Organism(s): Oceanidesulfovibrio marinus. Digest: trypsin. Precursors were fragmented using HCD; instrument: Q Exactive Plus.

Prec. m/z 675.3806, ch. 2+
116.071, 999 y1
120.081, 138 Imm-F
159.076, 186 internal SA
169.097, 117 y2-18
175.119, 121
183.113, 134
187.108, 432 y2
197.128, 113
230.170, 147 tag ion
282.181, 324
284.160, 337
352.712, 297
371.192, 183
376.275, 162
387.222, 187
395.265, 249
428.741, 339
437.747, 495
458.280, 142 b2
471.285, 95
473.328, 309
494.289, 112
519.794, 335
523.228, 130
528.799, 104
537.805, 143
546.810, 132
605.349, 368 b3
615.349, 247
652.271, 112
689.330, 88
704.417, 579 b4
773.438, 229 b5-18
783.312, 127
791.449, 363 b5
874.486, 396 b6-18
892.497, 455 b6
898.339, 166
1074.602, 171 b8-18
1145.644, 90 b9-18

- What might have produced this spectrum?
  * (+229.16)-IDFVSTISAAP, very high